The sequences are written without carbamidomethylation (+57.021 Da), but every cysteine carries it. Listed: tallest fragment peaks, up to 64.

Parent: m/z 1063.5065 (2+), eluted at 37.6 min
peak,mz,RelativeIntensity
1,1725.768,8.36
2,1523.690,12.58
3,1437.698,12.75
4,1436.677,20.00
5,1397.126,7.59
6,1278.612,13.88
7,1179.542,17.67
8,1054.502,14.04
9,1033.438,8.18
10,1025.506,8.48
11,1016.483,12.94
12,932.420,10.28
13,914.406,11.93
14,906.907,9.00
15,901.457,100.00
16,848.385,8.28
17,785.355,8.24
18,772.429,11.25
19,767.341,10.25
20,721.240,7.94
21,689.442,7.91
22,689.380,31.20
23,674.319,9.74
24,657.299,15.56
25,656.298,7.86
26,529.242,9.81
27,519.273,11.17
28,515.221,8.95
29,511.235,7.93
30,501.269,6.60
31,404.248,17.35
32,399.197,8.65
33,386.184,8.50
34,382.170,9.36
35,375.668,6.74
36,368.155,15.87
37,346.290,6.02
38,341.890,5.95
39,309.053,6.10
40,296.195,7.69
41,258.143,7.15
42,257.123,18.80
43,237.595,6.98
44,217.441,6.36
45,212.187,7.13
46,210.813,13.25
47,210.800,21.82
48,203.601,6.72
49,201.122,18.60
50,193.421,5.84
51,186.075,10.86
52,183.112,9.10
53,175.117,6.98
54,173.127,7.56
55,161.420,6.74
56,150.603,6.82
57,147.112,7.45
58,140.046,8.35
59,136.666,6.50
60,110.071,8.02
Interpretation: VTLSDSSGTVYDPDGIDKEK [confident, 99%]
Modified residues: none
Chemical formula: C90H144N22O37
Calculated mass: 2125.0063 Da
Explained intensity: 45%
Bonds covered: 12 of 19
Specificity: one end was not made by the enzyme
Stretches of unproven order: V1-T2, D5-S7, G8-T9, P13-D14, G15-I16, K18-E19
Identified fragments: 147.11 (y1) | 173.13 (a2) | 183.11 (b2-H2O) | 201.12 (b2) | 258.14 (y2-H2O) | 296.20 (b3-H2O) | 404.25 (y3) | 501.27 (y4-H2O) | 519.27 (y4) | 689.38 (y6) | 901.46 (y8) | 906.91 (y17++) | 1016.48 (y9) | 1054.50 (precursor-H2O++) | 1179.54 (y10) | 1278.61 (y11) | 1436.68 (y13) | 1725.77 (y16)

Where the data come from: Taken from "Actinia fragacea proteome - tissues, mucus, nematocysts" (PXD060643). Origin (species): Actinia fragacea. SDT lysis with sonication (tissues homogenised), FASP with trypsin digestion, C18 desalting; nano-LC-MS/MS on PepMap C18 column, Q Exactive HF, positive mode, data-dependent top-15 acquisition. Sample details: extract: SDT buffer protein extract, trypsin digest. Proteins were subjected to digestion with trypsin. Instrument | Q Exactive HF.